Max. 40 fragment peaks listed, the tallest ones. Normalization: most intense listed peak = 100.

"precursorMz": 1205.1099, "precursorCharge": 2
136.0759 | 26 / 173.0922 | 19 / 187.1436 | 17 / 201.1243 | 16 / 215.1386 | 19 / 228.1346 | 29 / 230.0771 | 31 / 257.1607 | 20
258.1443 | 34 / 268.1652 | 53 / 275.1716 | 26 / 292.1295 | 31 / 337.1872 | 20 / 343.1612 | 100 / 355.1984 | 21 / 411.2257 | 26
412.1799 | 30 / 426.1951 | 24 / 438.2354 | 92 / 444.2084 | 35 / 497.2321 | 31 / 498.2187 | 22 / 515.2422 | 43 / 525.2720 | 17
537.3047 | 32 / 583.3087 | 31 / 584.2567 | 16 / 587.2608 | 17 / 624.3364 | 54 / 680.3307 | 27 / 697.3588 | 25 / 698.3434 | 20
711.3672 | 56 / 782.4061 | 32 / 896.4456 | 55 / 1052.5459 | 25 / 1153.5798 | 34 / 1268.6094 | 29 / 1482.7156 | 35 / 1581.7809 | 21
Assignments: 275.1716 is y2; 438.2354 is y3; 537.3047 is y4; 624.3364 is y5; 711.3672 is y6; 782.4061 is y7; 896.4456 is y8; 1052.5459 is y10; 1153.5798 is y11; 1268.6094 is y12; 1482.7156 is y14; 1581.7809 is y15; 173.0922 is b2; 515.2422 is b5; 257.1607 is y2-H2O; 258.1443 is y2-NH3; 268.1652 is b3-H2O; 497.2321 is b5-H2O; 498.2187 is b5-NH3; 697.3588 is b7-H2O; 698.3434 is b7-NH3; 187.1436 is TL-CO internal; 201.1243 is LS internal; 215.1386 is TL internal; 228.1346 is LN internal; 230.0771 is ND internal; 292.1295 is YQ internal; 343.1612 is LND internal; 444.2084 is TLND internal; 136.0759 is immonium Y
Interpretation: ATLNDLSLVDVDTGVNASSVYQK
Confidence in the match: 99%
Modified residues: none | Formula: C103H169N27O39 | Calculated mass: 2408.2071 Da | Error: -0.8 ppm | Share of listed intensity explained: 82% | Cleavages seen: 14 of 22 | Protein's organism: Proteus mirabilis | Stretches of unproven order: A1-T2, L3-D5, L6-L8, D10-V11, G14-V15, Q22-K23

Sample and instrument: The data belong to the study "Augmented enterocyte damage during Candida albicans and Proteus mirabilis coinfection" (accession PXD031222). The study's record names Candida albicans and Proteus mirabilis HI4320. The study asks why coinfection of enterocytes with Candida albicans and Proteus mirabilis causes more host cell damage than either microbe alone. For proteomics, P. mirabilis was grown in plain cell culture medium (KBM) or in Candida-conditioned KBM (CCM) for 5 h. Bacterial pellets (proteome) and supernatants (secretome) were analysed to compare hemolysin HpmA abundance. Experimental condition: strain: HI4320; medium: KBM cell culture medium; treatment: none (unconditioned medium); time: 5 h. Digestion was done with trypsin. Instrument = Q Exactive HF.